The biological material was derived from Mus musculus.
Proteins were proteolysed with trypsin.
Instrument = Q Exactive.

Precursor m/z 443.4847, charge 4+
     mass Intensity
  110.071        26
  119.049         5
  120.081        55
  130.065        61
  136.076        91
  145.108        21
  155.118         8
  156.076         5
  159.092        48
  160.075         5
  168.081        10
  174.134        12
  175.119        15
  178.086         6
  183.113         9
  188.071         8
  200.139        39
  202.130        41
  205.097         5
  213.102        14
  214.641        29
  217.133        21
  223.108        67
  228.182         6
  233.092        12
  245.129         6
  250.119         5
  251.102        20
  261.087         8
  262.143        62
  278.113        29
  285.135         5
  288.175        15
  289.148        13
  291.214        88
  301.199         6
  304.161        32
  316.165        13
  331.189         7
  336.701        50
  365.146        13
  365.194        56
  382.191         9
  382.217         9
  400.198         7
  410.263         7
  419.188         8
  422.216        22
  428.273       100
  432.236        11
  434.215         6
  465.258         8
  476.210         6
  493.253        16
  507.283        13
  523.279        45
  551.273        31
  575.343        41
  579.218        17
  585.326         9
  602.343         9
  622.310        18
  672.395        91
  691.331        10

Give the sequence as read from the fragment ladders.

Converting the precursor at m/z 443.4847 (4+) to neutral mass gives 1769.910 Da.

Beginning at water plus a proton (19.018), read the y ions from the C-terminus:
y1 291.214: +272.196 = K(+144.10)
y2 428.273: +137.059 = H
y3 575.343: +147.070 = F
y4 672.395: +97.052 = P
Intact peptide (MH+) less the final y ion: 1098.52 = unidentified residues

b series, read from the N-terminus, starting from a proton (1.007):
b1 202.130: +201.123 = G with the terminal +144.10
b2 365.194: +163.064 = Y
b3 551.273: +186.079 = W
b4 622.310: +71.037 = A

Between the cleavages of b 622.310 and y 672.395, by the precursor mass: 477.22 = unidentified residues

That gives (+144.10)-GYWA<477.22>PFHK(+144.10); these steps do not settle the rest.

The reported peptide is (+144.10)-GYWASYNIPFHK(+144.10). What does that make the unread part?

SYNI accounts for the 477.22 gap (calc. 477.222).
The peptide's calculated mass is 1769.913 Da.

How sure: 99%
Assignments: imm(H) (110.07), imm(F) (120.08), imm(Y) (136.08), cleaved tag (145.11), imm(W) (159.09), a1 (174.13), b1 (202.13), y2^2 (214.64), internal PF-CO (217.13), internal SY-CO (223.11), internal SY-H2O (233.09), internal PF (245.13), internal YN-CO (250.12), internal SY (251.10), internal YN (278.11), internal FH (285.14), y3^2 (288.18), y1 (291.21), y4^2 (336.70), internal SYN (365.15), b2 (365.19), y2-H2O (410.26), y2 (428.27), a3 (523.28), b3 (551.27), y3 (575.34), b4 (622.31), y4 (672.40), b5-H2O (691.33)